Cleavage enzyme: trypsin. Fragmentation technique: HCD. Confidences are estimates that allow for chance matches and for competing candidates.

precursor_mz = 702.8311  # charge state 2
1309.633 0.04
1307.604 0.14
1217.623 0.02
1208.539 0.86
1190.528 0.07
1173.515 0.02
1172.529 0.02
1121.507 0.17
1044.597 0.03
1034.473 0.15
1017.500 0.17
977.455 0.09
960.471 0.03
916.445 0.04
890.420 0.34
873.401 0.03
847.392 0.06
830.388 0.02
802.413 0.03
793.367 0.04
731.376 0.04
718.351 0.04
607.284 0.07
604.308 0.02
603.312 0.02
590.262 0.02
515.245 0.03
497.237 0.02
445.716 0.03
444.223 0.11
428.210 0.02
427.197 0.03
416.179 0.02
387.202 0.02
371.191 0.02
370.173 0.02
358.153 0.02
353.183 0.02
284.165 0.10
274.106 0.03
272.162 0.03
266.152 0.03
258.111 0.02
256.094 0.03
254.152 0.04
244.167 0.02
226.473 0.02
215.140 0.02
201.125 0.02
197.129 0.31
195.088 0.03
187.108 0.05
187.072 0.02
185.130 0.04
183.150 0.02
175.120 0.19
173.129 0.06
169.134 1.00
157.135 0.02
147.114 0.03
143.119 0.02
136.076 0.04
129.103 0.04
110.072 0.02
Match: PVSSGSPWYGPDR
How sure: almost certain, 99%
Alternative assignments: nothing close
PTMs: none; Theoretical neutral mass: 1403.6470 Da; Mass error: +0.5 ppm; Intensity explained: 78%; Order not shown by the fragments: P11-D12
Identified fragments: y1 = 175.120 | y3 = 387.202 | y4 = 444.223 | y5 = 607.284 | y6 = 793.367 | y7 = 890.420 | y7^2 = 445.716 | y8 = 977.455 | y9 = 1034.473 | y10 = 1121.507 | y11 = 1208.539 | y12 = 1307.604 | b2 = 197.129 | b3 = 284.165 | b4 = 371.191 | b5 = 428.210 | b6 = 515.245 | y3-NH3 = 370.173 | y4-NH3 = 427.197 | y5-NH3 = 590.262 | y7-NH3 = 873.401 | y11-H2O = 1190.528 | b3-H2O = 266.152 | b4-H2O = 353.183 | b6-H2O = 497.237 | a2 = 169.134 | internal-VS = 187.108 | imm(Y) = 136.076